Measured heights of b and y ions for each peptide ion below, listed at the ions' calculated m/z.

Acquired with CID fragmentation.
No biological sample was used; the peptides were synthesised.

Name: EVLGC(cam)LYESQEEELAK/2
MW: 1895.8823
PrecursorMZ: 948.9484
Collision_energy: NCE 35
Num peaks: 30
331.23 7 y3
342.20 1 b3
399.22 2 b4
460.28 7 y4
531.75 1 y9 2+
559.25 6 b5
589.32 8 y5
669.82 1 y11 2+
672.34 11 b6
718.36 14 y6
749.84 6 y12 2+
778.35 15 y13 2+
835.40 100 b7
846.42 13 y7
884.43 2 y15 2+
933.45 62 y8
964.44 10 b8
1051.48 4 b9
1062.49 62 y9
1179.54 4 b10
1225.56 82 y10
1308.58 4 b11
1338.64 32 y11
1437.62 4 b12
1498.67 9 y12
1555.69 19 y13
1566.66 5 b13
1668.78 2 y14
1679.75 5 b14
1750.78 6 b15

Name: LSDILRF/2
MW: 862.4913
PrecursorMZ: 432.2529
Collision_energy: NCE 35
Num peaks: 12
166.09 13 y1
201.12 36 b2
316.15 20 b3
322.19 17 y2
332.19 2 y5 2+
349.71 20 b6 2+
375.71 1 y6 2+
542.32 7 b5
548.36 20 y4
663.38 100 y5
698.42 25 b6
750.41 25 y6

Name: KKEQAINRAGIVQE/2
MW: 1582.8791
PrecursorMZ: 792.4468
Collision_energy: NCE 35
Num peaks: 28
257.20 2 b2
276.12 3 y2
375.19 4 y3
386.24 2 b3
514.30 2 b4
545.29 1 y5
548.81 1 b10 2+
585.34 4 b5
605.36 25 b11 2+
616.33 2 y6
654.89 57 b12 2+
664.35 3 y12 2+
698.42 11 b6
718.92 100 b13 2+
728.40 53 y13 2+
772.43 8 y7
812.46 3 b7
886.47 20 y8
968.56 10 b8
999.56 16 y9
1039.60 9 b9
1070.60 13 y10
1096.62 4 b10
1198.65 13 y11
1209.71 15 b11
1308.77 12 b12
1327.70 18 y12
1455.79 1 y13

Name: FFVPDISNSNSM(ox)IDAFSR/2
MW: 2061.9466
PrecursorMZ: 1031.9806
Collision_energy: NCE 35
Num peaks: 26
394.21 2 b3
409.22 4 y3
480.26 6 y4
595.28 6 y5
708.37 3 y6
719.38 5 b6
729.34 2 y13 2+
786.85 2 y14 2+
806.41 1 b7
835.38 100 y15 2+
855.40 3 y7
884.91 22 y16 2+
920.45 4 b8
942.43 7 y8
958.45 2 y17 2+
1007.48 2 b9
1056.48 2 y9
1143.51 6 y10
1257.55 7 y11
1344.58 14 y12
1355.59 1 b12
1457.67 4 y13
1468.68 2 b13
1669.75 13 y15
1801.81 2 b16
1888.84 1 b17

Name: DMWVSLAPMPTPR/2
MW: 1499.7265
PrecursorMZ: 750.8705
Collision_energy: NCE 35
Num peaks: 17
272.17 4 y2
433.15 7 b3
470.27 16 y4
532.22 8 b4
601.31 3 y5
619.25 5 b5
627.84 6 y11 2+
698.37 100 y6
732.34 29 b6
769.40 40 y7
803.38 62 b7
882.49 7 y8
900.43 1 b8
969.52 20 y9
1031.47 11 b9
1068.59 8 y10
1229.57 9 b11

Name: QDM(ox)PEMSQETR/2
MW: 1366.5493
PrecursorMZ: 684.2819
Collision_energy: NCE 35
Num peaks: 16
244.09 3 b2
276.17 10 y2
391.13 15 b3
405.21 11 y3
489.22 25 y8 2+
533.27 11 y4
562.74 16 y9 2+
617.22 2 b5
620.30 52 y5
748.26 5 b6
751.34 23 y6
880.38 3 y7
963.35 2 b8
977.44 100 y8
1092.40 3 b9
1124.47 8 y9

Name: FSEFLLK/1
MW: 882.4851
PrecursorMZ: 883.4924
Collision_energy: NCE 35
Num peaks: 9
260.20 13 y2
364.15 73 b3
373.28 36 y3
511.22 44 b4
520.35 100 y4
624.30 83 b5
649.39 32 y5
736.42 14 y6
737.39 69 b6

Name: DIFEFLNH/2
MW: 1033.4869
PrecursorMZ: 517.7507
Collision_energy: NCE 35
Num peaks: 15
156.08 3 y1
229.12 29 b2
270.12 6 y2
330.16 1 y5 2+
376.19 10 b3
383.20 13 y3
403.70 33 y6 2+
460.24 3 y7 2+
505.23 12 b4
530.27 20 y4
652.30 7 b5
659.31 24 y5
765.38 7 b6
806.38 100 y6
879.42 1 b7

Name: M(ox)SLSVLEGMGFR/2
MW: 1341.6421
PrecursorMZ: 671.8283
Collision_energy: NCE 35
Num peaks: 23
235.07 16 b2
322.19 6 y2
348.16 32 b3
348.66 3 y6 2+
379.21 32 y3
435.19 10 b4
498.25 16 y9 2+
510.25 13 y4
534.26 6 b5
567.27 74 y5
598.31 3 y11 2+
647.34 16 b6
696.31 58 y6
776.39 16 b7
809.40 100 y7
833.41 6 b8
908.47 35 y8
964.45 13 b9
995.50 84 y9
1021.47 3 b10
1108.58 16 y10
1168.54 6 b11
1195.61 3 y11

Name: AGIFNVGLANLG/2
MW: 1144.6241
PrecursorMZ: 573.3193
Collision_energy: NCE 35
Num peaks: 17
189.12 7 y2
242.15 7 b3
303.17 18 y3
374.20 56 y4
389.22 23 b4
487.29 18 y5
503.26 29 b5
544.31 100 y6
602.33 71 b6
643.38 37 y7
659.35 8 b7
757.42 37 y8
772.44 64 b8
843.47 38 b9
904.49 47 y9
957.52 40 b10
1017.57 1 y10

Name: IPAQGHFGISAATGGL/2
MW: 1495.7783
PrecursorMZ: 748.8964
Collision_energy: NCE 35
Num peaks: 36
246.14 3 y3
282.18 1 b3
347.19 23 y4
404.71 2 b8 2+
410.24 4 b4
418.23 14 y5
461.25 3 b9 2+
467.26 2 b5
489.27 10 y6
504.77 4 b10 2+
515.77 2 y11 2+
540.29 16 b11 2+
544.28 1 y12 2+
575.80 28 b12 2+
576.30 39 y7
604.32 23 b6
608.31 7 y13 2+
626.33 55 b13 2+
643.83 5 y14 2+
654.84 34 b14 2+
683.35 100 b15 2+
689.38 5 y8
692.35 63 y15 2+
808.41 21 b8
893.47 15 y10
921.49 69 b9
1008.53 18 b10
1030.53 4 y11
1079.56 35 b11
1087.55 12 y12
1150.60 64 b12
1215.61 4 y13
1251.65 8 b13
1286.65 8 y14
1365.69 2 b15
1383.70 1 y15